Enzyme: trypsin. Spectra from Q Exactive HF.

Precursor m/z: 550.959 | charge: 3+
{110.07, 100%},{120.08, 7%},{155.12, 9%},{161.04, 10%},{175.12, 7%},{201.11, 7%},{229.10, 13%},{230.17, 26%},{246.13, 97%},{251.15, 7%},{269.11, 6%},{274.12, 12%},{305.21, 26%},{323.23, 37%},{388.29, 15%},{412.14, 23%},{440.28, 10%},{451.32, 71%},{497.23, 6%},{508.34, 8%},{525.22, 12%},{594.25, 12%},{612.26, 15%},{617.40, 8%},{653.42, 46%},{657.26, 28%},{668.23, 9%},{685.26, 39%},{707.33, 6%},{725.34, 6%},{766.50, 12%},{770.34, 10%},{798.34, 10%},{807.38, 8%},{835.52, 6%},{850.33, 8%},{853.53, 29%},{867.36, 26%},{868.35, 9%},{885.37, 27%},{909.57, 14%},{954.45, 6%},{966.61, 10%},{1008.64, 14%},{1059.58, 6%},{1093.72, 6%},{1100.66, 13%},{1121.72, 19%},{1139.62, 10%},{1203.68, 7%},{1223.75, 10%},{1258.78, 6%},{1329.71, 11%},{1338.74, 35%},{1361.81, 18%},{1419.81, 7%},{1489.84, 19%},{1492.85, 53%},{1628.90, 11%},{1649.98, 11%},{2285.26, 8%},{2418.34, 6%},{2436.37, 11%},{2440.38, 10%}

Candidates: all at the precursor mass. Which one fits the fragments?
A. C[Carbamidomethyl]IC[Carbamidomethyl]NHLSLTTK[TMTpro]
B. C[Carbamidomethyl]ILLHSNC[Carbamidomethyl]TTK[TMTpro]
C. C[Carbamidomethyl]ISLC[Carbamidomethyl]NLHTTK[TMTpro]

Option A.

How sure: secure, 99%
Peaks accounted for: 110.07 = imm H, 246.13 = a2, 251.15 = int(HL), 274.12 = b2, 305.21 = intact tag, 412.14 = int(C[Carbamidomethyl]NH), 451.32 = y1, 525.22 = int(IC[Carbamidomethyl]NH), 653.42 = y3, 657.26 = a5, 668.23 = b5-NH3, 685.26 = b5, 766.50 = y4, 770.34 = a6, 798.34 = b6, 835.52 = y5-H2O, 853.53 = y5, 867.36 = b7-H2O, 868.35 = b7-NH3, 885.37 = b7, 966.61 = y6